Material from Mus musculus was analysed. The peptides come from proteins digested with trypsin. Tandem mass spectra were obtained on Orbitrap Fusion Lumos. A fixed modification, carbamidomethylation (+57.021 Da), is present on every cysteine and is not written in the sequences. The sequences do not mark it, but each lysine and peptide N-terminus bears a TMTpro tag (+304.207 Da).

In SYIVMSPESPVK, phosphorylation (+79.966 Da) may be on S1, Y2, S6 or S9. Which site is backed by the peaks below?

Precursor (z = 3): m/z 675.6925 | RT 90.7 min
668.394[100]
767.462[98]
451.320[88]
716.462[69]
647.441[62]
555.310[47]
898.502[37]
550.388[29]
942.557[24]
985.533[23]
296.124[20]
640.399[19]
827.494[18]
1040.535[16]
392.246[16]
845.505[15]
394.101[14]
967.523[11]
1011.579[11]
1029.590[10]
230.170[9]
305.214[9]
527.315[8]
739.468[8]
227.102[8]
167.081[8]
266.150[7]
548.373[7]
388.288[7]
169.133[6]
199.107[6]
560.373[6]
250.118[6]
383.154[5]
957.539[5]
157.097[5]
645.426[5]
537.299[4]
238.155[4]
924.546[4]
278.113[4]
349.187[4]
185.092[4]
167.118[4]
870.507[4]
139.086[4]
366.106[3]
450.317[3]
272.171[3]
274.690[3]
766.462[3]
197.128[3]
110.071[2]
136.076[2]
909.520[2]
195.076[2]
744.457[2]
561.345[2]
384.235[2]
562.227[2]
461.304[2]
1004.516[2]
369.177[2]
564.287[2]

Supporting ion data: b6 at 985.533 and y6 at 1040.535. Fit: S9, not S6. Checked against b2 at 555.310, b3 at 668.394 and b4 at 767.462: S9 fits, no fit for Y2. The evidence from b2 at 555.310, b3 at 668.394 and b4 at 767.462 fits S9 and not S1. The site is S9: SYIVMSPES[+79.9663]PVK.

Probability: 0.99
Marked peaks: 136.076 Y immonium | 157.097 internal SP-CO | 167.081 internal SP-H2O | 169.133 internal PV-CO | 185.092 internal SP | 197.128 internal PV | 199.107 internal PE-CO | 227.102 internal PE | 305.214 intact tag | 392.246 b1 | 394.101 internal PES[+79.9663] | 451.320 y1 | 527.315 a2 | 537.299 b2-H2O | 550.388 y2 | 555.310 b2 | 564.287 y7^2+ | 640.399 a3 | 647.441 y3 | 668.394 b3 | 716.462 y4-H3PO4 | 739.468 a4 | 767.462 b4 | 845.505 y5-H3PO4 | 870.507 a5 | 898.502 b5 | 942.557 y6-H3PO4 | 957.539 a6 | 967.523 b6-H2O | 985.533 b6 | 1029.590 y7-H3PO4 | 1040.535 y6